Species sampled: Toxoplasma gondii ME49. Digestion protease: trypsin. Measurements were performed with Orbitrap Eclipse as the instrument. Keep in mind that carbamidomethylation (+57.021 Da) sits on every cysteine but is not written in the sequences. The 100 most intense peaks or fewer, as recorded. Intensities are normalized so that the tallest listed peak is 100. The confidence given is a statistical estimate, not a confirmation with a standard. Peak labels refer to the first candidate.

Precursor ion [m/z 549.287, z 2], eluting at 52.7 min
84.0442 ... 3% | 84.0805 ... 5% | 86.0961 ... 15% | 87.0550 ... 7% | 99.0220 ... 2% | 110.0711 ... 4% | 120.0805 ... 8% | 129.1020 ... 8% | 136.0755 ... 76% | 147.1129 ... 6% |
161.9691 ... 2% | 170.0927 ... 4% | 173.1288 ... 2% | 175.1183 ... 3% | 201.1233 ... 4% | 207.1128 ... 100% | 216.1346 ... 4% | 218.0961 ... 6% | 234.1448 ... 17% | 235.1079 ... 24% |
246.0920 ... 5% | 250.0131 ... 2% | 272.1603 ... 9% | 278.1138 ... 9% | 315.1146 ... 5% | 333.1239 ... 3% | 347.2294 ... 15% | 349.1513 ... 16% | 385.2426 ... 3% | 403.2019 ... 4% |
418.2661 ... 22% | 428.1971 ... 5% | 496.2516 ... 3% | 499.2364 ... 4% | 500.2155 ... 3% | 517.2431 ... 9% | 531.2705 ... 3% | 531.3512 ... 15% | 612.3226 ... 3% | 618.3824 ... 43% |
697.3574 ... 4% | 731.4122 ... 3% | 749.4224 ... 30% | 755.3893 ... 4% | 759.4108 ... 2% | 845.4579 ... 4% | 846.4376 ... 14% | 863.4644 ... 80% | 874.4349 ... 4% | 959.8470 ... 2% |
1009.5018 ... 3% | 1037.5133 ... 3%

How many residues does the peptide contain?
Its length is 10 residues.

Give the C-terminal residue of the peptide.
Lysine, written K.

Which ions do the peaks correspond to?
207.1128 a2
863.4644 y8
136.0755 Imm-Y
618.3824 y6
749.4224 y7
235.1079 b2
418.2661 y4
234.1448 y2
349.1513 b3
531.3512 y5
347.2294 y3
86.0961 Imm-L/I
846.4376 y8-NH3
278.1138 int. YN
272.1603 int. SIA
129.1020 y1-H2O
87.0550 Imm-N
218.0961 int. NM-CO
147.1129 y1
246.0920 int. NM
84.0805 Imm-K-NH3
315.1146 int. NMS-H2O
201.1233 int. SI
845.4579 y8-H2O
403.2019 int. MSIA
216.1346 y2-H2O
731.4122 y7-H2O
333.1239 int. NMS
385.2426 int. SIAL
1009.5018 y9-NH3
173.1288 int. SI-CO

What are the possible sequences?
AYNMSIALSK
Probability correct: 0.99
Other possibilities: none